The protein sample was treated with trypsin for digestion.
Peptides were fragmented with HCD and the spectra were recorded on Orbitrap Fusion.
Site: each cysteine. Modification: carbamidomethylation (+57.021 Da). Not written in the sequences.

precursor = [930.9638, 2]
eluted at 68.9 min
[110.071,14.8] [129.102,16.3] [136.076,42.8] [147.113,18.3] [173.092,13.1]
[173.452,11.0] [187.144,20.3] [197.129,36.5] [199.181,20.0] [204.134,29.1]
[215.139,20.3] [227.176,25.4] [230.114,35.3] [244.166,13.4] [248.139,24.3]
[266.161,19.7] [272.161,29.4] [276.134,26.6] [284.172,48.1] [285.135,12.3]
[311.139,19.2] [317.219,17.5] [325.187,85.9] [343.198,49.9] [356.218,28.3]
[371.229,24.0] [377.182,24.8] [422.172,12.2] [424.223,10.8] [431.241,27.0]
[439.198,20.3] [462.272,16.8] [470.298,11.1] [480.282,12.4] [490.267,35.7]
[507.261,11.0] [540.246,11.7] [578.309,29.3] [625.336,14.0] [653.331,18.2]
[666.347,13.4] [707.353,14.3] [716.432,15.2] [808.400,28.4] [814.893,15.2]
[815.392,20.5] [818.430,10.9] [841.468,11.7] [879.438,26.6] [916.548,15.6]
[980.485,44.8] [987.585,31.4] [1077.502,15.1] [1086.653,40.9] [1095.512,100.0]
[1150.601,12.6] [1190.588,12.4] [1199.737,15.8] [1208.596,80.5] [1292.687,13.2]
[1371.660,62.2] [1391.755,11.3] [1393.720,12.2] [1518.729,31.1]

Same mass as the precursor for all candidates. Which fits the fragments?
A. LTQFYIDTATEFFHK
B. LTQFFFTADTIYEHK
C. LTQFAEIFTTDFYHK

A, sequence LTQFYIDTATEFFHK.

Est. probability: 0.99
Interpreted peaks: Imm-H (110.071) | y1-18 (129.102) | Imm-Y (136.076) | y1 (147.113) | internal TA (173.092) | a2 (187.144) | b2-18 (197.129) | b2 (215.139) | internal TQ (230.114) | internal QF-28 (248.139) | y2-18 (266.161) | internal QF (276.134) | y2 (284.172) | internal FH (285.135) | internal FY (311.139) | b3-18 (325.187) | b3 (343.198) | internal TQF (377.182) | internal FYI (424.223) | y3 (431.241) | internal QFY (439.198) | a4 (462.272) | b4 (490.267) | internal TQFY (540.246) | y4 (578.309) | a5 (625.336) | b5 (653.331) | y5 (707.353) | y6 (808.400) | y13-18^2 (814.893) | y13-18^2 M+1 (815.392) | y7 (879.438) | y8 (980.485) | y9-18 (1077.502) | y9 (1095.512) | y10-18 (1190.588) | y10 (1208.596) | y11 (1371.660) | y12 (1518.729)
Probably mixed in: LLEIDKELELGEYIGK, 2+, precursor 931.51. Ions: y2 (204.134) | b2 (227.176) | y3 (317.219) | b3 (356.218) | y4 (480.282) | y6 (666.347) | b7 (841.468) | y10 (1150.601) | y12 (1393.720)